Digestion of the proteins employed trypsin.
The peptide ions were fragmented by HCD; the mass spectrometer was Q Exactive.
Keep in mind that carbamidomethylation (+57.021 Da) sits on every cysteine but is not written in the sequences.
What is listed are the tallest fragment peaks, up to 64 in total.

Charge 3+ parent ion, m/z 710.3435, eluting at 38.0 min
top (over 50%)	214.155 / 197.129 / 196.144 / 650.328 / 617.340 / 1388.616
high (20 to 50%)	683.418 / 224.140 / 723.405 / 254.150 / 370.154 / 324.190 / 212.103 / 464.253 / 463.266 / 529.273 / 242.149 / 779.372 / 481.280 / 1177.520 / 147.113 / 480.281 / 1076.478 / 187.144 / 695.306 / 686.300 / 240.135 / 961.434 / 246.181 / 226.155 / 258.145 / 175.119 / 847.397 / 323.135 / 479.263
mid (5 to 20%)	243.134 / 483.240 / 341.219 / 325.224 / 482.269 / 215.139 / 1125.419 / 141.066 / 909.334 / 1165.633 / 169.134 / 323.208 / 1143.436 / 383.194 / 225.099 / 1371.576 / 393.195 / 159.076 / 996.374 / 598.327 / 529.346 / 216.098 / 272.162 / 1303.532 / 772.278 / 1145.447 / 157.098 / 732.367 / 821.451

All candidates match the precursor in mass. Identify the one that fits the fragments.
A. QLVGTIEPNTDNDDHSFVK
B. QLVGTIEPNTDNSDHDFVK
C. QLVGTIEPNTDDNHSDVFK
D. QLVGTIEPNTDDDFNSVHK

The peptide is QLVGTIEPNTDNDDHSFVK (A). b and y ions matched to peaks: 13 for A, 10 for B, 9 for C and 7 for D.

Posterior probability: 99%
Ion assignments:
147.113 y1
246.181 y2
197.129 y3^2
480.281 y4
617.340 y5
732.367 y6
847.397 y7
961.434 y8
1076.478 y9
1177.520 y10
1388.616 y12
242.149 b2
341.219 b3
1371.576 y12-NH3
686.300 y12-NH3^2
224.140 b2-H2O
323.208 b3-H2O
324.190 b3-NH3
481.280 b5-H2O
723.405 b7-H2O
821.451 b8-NH3
214.155 a2
141.066 internal GT-H2O
157.098 internal VG
159.076 internal GT
187.144 internal TI-CO
212.103 internal PN
215.139 internal TI
216.098 internal NT
225.099 internal HS
240.135 internal VGT-H2O
243.134 internal IE
254.150 internal GTI-H2O
258.145 internal VGT
272.162 internal GTI